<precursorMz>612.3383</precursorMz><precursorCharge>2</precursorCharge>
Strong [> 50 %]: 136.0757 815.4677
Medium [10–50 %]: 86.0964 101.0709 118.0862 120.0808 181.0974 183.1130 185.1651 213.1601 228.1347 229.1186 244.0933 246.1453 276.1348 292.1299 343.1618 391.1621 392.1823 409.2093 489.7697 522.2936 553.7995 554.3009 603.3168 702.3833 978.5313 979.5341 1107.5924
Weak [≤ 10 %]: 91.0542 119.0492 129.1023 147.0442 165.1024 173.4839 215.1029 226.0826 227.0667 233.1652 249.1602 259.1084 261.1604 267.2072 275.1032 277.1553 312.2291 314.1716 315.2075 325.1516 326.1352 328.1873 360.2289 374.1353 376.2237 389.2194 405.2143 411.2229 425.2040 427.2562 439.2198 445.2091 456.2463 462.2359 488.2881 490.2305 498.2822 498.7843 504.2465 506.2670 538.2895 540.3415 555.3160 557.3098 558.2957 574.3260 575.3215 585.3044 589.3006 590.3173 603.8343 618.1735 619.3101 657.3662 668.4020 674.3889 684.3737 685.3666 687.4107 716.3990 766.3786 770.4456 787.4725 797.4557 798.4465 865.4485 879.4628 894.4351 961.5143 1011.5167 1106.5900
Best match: VLFQDVIYQV (99%)
Molecular formula: C59H90N12O16
Monoisotopic mass: 1222.6598 Da
Mass error: +1.9 ppm
Intensity explained: 77%
Bond coverage: 8 of 9
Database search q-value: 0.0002
Observed mass: 1222.662 Da
Order not fixed by the main ion series: V1-L2
Fragment ions: 86.0964 = Imm-L/I | 101.0709 = Imm-Q | 118.0862 = y(1) | 120.0808 = Imm-F | 136.0757 = Imm-Y | 185.1651 = a(2) | 213.1601 = b(2) | 215.1029 = int DV | 228.1347 = y(2)-H2O | 229.1186 = y(2)-NH3 | 233.1652 = int LF-CO | 244.0933 = int QD | 246.1453 = y(2) | 249.1602 = int IY-CO | 261.1604 = int LF | 276.1348 = int FQ | 277.1553 = int IY | 292.1299 = int YQ | 328.1873 = int DVI | 343.1618 = int QDV | 360.2289 = b(3) | 376.2237 = int VIY | 389.2194 = int LFQ | 391.1621 = int FQD | 392.1823 = y(3)-NH3 | 405.2143 = int IYQ | 409.2093 = y(3) | 456.2463 = int QDVI | 488.2881 = b(4) | 490.2305 = int FQDV | 504.2465 = int LFQD | 522.2936 = y(4) | 575.3215 = a(5) | 585.3044 = b(5)-H2O | 603.3168 = b(5) | 674.3889 = a(6) | 684.3737 = b(6)-H2O | 702.3833 = b(6) | 787.4725 = a(7) | 797.4557 = b(7)-H2O | 798.4465 = b(7)-NH3 | 815.4677 = b(7) | 978.5313 = b(8) | 979.5341 = b(8) M+1 | 1011.5167 = y(8) | 1106.5900 = b(9)

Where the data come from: Source species: Homo sapiens. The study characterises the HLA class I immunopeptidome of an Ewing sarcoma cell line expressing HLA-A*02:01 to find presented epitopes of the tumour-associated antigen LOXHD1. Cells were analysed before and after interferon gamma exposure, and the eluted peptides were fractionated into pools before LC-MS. Conditions of this sample: run type: fraction series; strain: SK-N-MC expressing HLA-A*02:01; material: cells; health: Ewing sarcoma; treatment: interferon gamma; dose: 100 IU/mL; time: 24 h; extract: HLA class I peptides (bb7.2 immunoprecipitation); fraction: 4. The peptides went into the measurement without being digested by a protease. Instrument: Orbitrap Fusion, HCD.